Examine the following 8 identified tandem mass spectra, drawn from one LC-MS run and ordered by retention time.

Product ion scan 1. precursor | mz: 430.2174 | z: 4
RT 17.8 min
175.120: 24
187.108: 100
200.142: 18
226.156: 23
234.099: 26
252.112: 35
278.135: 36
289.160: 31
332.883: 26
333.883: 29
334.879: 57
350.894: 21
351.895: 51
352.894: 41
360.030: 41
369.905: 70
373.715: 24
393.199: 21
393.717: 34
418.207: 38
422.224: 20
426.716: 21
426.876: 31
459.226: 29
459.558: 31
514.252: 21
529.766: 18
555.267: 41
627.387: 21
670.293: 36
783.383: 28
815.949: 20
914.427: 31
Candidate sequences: {"DVKPHNIMIDHENR": "99%"}
PTMs: none
Formula: C72H116N24O23S
Calculated mass: 1716.8366 Da
Bond coverage: 10 of 13
Stretches of unproven order: D1-K3, H5-N6
Annotated peaks: {"175.120": "y1+", "187.108": "a2+", "226.156": "KP internal", "252.112": "HN internal", "278.135": "y4++", "289.160": "y2+", "393.717": "b7-H2O++", "418.207": "y3+", "426.876": "y10+++", "459.226": "y11+++", "459.558": "y11+++ iso1", "514.252": "y8++", "555.267": "y4+", "670.293": "y5+", "783.383": "y6+", "914.427": "y7+"}

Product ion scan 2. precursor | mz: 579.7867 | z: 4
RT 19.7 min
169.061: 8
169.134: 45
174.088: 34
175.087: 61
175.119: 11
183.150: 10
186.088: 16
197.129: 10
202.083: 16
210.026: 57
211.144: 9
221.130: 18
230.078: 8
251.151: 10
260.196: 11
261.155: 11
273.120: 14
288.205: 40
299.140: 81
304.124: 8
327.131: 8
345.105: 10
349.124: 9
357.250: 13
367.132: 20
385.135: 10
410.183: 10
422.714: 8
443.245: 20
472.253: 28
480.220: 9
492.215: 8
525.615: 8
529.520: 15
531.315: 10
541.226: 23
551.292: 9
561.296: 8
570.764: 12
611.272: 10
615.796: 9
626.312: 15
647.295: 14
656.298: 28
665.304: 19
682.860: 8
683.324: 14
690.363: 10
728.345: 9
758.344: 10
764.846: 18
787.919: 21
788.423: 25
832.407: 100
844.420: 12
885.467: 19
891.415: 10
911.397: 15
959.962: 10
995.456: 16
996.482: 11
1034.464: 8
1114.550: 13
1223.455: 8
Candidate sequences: {"NSPVDNDPIIHNDPTSKPNNK": "99%"}
PTMs: none
Formula: C97H154N30O36
Calculated mass: 2315.1142 Da
Bond coverage: 11 of 20
Stretches of unproven order: N1-S2, D5-D7, P8-I9, N12-D13, T15-K17, P18-N19, N20-K21
Annotated peaks: {"174.088": "a2+", "202.083": "b2+", "261.155": "y2+", "299.140": "b3+", "327.131": "NDP internal", "345.105": "DND internal", "443.245": "y8++", "472.253": "y4+", "480.220": "IHND internal", "525.615": "y14+++", "529.520": "y19++++", "541.226": "PVDND internal", "626.312": "y11++", "682.860": "y12++", "690.363": "PIIHND internal", "764.846": "b14++", "787.919": "y14++", "788.423": "y7+", "885.467": "y8+", "959.962": "y17++", "1114.550": "y10+"}

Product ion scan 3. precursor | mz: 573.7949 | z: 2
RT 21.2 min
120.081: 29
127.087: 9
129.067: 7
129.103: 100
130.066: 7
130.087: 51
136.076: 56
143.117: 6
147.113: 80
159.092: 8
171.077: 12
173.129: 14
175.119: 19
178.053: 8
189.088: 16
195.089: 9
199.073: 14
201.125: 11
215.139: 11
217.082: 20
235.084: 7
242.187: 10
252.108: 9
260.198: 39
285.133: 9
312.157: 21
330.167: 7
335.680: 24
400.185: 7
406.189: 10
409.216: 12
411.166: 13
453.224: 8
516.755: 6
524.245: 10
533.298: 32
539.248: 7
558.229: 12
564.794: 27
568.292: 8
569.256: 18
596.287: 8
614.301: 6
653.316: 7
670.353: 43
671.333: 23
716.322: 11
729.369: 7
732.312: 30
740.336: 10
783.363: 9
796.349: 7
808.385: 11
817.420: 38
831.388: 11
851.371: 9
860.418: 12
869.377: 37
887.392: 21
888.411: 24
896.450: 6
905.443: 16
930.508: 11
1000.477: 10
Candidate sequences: {"ESIFHGSEIK": "99%"}
PTMs: none
Formula: C51H79N13O17
Calculated mass: 1145.5717 Da
Bond coverage: 6 of 9
Stretches of unproven order: E1-S2, G6-E8
Annotated peaks: {"120.081": "imm F", "129.103": "y1-H2O+", "130.087": "y1-NH3+", "147.113": "y1+", "173.129": "SI-CO internal", "189.088": "a2+", "195.089": "HG internal", "199.073": "b2-H2O+", "201.125": "SI internal", "217.082": "b2+", "242.187": "y2-H2O+", "260.198": "y2+", "285.133": "FH internal", "312.157": "b3-H2O+", "330.167": "b3+", "335.680": "y6++", "409.216": "y7++", "411.166": "HGSE internal", "533.298": "y5+", "564.794": "parent-H2O++", "596.287": "b5-H2O+", "614.301": "b5+", "670.353": "y6+", "740.336": "b7-H2O+", "817.420": "y7+", "869.377": "b8-H2O+", "887.392": "b8+", "930.508": "y8+", "1000.477": "b9+"}

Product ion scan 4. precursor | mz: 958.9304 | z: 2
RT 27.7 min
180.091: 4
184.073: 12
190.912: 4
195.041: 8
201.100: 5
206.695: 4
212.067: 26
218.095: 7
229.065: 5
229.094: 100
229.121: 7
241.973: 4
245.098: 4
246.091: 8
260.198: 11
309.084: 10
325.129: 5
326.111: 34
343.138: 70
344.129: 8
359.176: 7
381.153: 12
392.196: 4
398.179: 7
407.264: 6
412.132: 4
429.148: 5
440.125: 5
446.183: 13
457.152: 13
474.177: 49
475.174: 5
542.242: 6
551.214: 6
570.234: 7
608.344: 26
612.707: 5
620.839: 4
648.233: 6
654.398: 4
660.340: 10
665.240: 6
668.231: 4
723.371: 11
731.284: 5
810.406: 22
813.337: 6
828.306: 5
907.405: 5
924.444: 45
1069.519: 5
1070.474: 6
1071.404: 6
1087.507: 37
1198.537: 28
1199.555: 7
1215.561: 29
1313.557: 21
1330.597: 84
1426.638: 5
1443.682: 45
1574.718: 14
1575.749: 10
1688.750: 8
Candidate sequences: {"NNNMIDQYNSDSNFIK": "99%"}
PTMs: none
Formula: C80H121N23O30S
Calculated mass: 1915.8370 Da
Bond coverage: 12 of 15
Stretches of unproven order: S12-N13, I15-K16
Annotated peaks: {"201.100": "a2+", "212.067": "b2-NH3+", "218.095": "NM-CO internal", "229.094": "b2+", "229.121": "ID internal", "246.091": "NM internal", "260.198": "y2+", "325.129": "b3-H2O+", "326.111": "b3-NH3+", "343.138": "b3+", "359.176": "NMI internal", "407.264": "y3+", "446.183": "a4+", "457.152": "b4-NH3+", "474.177": "b4+", "570.234": "b5-NH3+", "608.344": "y5+", "723.371": "y6+", "810.406": "y7+", "924.444": "y8+", "1070.474": "y9-NH3+", "1087.507": "y9+", "1198.537": "y10-NH3+", "1215.561": "y10+", "1313.557": "y11-NH3+", "1330.597": "y11+", "1426.638": "y12-NH3+", "1443.682": "y12+", "1574.718": "y13+", "1688.750": "y14+"}

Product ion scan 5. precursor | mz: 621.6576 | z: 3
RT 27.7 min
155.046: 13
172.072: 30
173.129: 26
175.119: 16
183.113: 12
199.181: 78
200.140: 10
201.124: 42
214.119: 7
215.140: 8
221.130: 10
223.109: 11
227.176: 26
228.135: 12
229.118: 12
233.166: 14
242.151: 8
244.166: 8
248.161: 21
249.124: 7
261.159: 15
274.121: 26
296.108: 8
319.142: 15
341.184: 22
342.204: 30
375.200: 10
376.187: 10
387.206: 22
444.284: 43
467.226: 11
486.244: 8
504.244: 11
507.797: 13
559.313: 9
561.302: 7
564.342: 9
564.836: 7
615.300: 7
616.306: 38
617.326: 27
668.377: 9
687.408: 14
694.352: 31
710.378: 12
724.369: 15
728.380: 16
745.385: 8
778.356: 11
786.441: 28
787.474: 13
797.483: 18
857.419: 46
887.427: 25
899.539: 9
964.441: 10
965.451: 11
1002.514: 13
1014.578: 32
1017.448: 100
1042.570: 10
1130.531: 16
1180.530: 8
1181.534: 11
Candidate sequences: {"ELKDEILNYQIENNK": "90%"}
PTMs: none
Formula: C81H131N21O29
Calculated mass: 1861.9422 Da
Bond coverage: 7 of 14
Stretches of unproven order: E1-E5, L7-Y9, N14-K15
Annotated peaks: {"215.140": "a2+", "261.159": "y2+", "375.200": "y3+", "504.244": "y4+", "615.300": "b5+", "617.326": "y5+", "710.378": "b6-H2O+", "728.380": "b6+", "745.385": "y6+"}
Another precursor seems to contribute: LLDIVKDPVTK (2+, m/z 620.88): b2+ 227.176, y2+ 248.161, b3+ 342.204, y4+ 444.284, y5+ 559.313, y6+ 687.408, b7+ 797.483

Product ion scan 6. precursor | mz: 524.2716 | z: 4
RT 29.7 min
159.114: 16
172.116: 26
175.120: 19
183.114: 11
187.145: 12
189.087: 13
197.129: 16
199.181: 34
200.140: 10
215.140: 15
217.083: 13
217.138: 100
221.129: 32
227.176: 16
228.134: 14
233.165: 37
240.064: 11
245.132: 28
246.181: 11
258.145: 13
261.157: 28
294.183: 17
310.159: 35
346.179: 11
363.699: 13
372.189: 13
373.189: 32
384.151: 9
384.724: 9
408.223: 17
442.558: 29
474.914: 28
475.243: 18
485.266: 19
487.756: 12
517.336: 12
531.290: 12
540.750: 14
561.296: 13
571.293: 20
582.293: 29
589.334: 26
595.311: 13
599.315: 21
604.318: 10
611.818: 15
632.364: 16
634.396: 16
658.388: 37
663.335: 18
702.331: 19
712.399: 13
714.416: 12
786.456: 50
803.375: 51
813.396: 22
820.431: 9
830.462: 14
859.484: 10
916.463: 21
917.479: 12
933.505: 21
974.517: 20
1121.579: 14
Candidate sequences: {"KENINLC(cam)TFDNLDELKK": "99%"}
PTMs: carbamidomethylation on C7
Formula: C90H148N24O31S
Calculated mass: 2093.0463 Da
Bond coverage: 11 of 16
Stretches of unproven order: K1-E2, N11-L12, E14-K17
Annotated peaks: {"258.145": "b2+", "372.189": "b3+", "408.223": "y10+++", "485.266": "b4+", "487.756": "y8++", "517.336": "y4+", "561.296": "y9++", "582.293": "b5-NH3+", "599.315": "b5+", "611.818": "y10++", "632.364": "y5+", "712.399": "b6+", "859.484": "y7+", "974.517": "y8+", "1121.579": "y9+"}

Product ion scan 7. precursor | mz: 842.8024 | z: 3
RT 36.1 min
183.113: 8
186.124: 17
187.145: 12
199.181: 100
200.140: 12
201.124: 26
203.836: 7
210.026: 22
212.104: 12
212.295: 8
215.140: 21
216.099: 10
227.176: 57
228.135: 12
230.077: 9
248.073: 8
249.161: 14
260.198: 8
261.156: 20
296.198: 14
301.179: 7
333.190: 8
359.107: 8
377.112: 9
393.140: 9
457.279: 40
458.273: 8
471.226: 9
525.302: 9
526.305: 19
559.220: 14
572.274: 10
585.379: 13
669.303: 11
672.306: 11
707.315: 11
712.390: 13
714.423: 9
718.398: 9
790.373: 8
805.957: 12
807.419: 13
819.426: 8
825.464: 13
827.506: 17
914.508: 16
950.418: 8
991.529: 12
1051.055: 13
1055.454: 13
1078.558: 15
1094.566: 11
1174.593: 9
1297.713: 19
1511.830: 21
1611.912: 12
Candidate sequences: {"IIISC(cam)DTIVTLNNEIIEKPVNK": "90%"}
PTMs: carbamidomethylation on C5
Formula: C111H192N28O36S
Calculated mass: 2525.3775 Da
Bond coverage: 9 of 21
Stretches of unproven order: I3-I8, T10-L11, N12-I15, P19-V20, N21-K22
Annotated peaks: {"199.181": "a2+", "227.176": "b2+", "261.156": "y2+", "377.112": "C(cam)DT internal", "457.279": "y4+", "526.305": "y9-H2O++", "585.379": "y5+", "714.423": "y6+", "805.957": "y14++", "827.506": "y7+", "1297.713": "y11+", "1511.830": "y13+"}

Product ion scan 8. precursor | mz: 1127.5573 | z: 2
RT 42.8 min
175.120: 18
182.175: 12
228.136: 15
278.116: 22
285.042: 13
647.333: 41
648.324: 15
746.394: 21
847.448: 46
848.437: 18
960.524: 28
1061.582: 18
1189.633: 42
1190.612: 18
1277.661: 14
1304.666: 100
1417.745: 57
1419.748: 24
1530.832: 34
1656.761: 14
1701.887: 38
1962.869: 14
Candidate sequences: {"YNGSMGNLIDQTITVMNLNR": "99%"}
PTMs: none
Formula: C94H156N28O32S2
Calculated mass: 2253.0882 Da
Bond coverage: 12 of 19
Stretches of unproven order: Y1-N2, G3-M5, G6-N7, M16-N19
Annotated peaks: {"175.120": "y1+", "228.136": "NL internal", "278.116": "b2+", "647.333": "y5+", "746.394": "y6+", "847.448": "y7+", "960.524": "y8+", "1061.582": "y9+", "1189.633": "y10+", "1304.666": "y11+", "1417.745": "y12+", "1530.832": "y13+", "1701.887": "y15+"}

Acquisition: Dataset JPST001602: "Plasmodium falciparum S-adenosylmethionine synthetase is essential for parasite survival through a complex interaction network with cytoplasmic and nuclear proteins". The sample: organism: Plasmodium falciparum; strain: NF54; extract: streptavidin pull-down of biotinylated proteins; method: nanoLC-MS/MS Orbitrap Exploris 480 DDA positive mode. Proteolytic enzyme: trypsin. The fragmentation method was HCD.